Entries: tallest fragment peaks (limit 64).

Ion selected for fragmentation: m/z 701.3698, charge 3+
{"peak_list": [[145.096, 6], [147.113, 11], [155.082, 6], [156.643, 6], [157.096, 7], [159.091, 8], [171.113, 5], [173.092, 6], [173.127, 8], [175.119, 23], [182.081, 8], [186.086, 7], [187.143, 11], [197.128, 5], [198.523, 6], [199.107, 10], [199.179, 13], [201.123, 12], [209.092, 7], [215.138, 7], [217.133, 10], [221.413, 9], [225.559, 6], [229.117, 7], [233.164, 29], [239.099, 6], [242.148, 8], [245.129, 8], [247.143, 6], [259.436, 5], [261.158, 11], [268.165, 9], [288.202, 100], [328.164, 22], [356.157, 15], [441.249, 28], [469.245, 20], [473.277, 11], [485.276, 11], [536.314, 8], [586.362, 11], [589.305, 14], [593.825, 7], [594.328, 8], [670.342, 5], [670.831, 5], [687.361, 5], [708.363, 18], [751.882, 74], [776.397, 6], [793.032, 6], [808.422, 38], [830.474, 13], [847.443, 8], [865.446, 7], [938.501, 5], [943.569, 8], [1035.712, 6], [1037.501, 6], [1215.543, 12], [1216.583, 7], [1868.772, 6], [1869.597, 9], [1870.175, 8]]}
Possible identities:
#1 EPFLLSGGDDGALKIWDLR, very high, 99%
Error: +1.5 ppm
Measured neutral mass: 2101.088 Da
Fragment matches:
m/z 288.202: y2
m/z 751.882: y14^2+
m/z 808.422: y15^2+
m/z 233.164: int. FL-28
m/z 175.119: y1
m/z 469.245: b4-18
m/z 708.363: y13^2+
m/z 356.157: b3-18
m/z 589.305: y4
m/z 830.474: y6
m/z 201.123: int. LS
m/z 261.158: int. FL
m/z 217.133: int. PF-28
m/z 199.107: a2
m/z 159.091: Imm-W
m/z 536.314: y9^2+
m/z 173.127: int. LS-28
m/z 242.148: int. GAL
m/z 943.569: y7
m/z 245.129: int. PF
m/z 594.328: y10^2+ M+1
m/z 229.117: int. DL
m/z 209.092: b2-18
m/z 593.825: y10^2+
m/z 687.361: b6
m/z 938.501: y17^2+

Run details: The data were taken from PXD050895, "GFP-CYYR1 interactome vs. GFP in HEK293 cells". Taxonomy: Homo sapiens. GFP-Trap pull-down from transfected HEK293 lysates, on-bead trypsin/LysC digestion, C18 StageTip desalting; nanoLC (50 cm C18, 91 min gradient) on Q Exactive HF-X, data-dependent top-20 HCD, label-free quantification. Conditions of this sample: strain: HEK293; material: cell lysate; extract: GFP-Trap affinity pull-down. The digesting enzyme was trypsin. Recorded with HCD fragmentation (instrument: Q Exactive HF-X).